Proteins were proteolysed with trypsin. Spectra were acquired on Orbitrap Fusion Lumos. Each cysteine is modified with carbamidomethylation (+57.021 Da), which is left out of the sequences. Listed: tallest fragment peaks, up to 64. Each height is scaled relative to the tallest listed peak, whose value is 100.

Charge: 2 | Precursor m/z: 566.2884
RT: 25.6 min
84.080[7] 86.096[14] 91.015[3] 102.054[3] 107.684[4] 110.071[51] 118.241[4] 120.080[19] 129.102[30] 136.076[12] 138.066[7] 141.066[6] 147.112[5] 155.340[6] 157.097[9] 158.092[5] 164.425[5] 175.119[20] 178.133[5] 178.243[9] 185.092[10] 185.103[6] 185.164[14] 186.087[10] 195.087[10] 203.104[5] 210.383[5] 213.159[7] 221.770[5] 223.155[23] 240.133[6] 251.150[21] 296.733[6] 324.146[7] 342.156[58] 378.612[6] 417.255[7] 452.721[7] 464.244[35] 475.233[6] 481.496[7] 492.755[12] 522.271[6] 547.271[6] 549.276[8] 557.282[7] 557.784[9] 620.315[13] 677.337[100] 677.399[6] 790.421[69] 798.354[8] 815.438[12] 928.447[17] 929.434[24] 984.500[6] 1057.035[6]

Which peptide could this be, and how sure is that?
1. FGHLGANPYR [0.99]

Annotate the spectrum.
- 86.096: immonium L/I
- 110.071: immonium H
- 120.080: immonium F
- 136.076: immonium Y
- 158.092: y1-NH3+
- 175.119: y1+
- 186.087: int. AN
- 195.087: int. GH
- 223.155: int. HL-CO
- 251.150: int. HL
- 324.146: b3-H2O+
- 342.156: b3+
- 464.244: y8++
- 492.755: y9++
- 549.276: y4+
- 557.282: precursor-H2O++
- 557.784: precursor-H2O++ isotope
- 620.315: y5+
- 677.337: y6+
- 790.421: y7+
- 984.500: y9+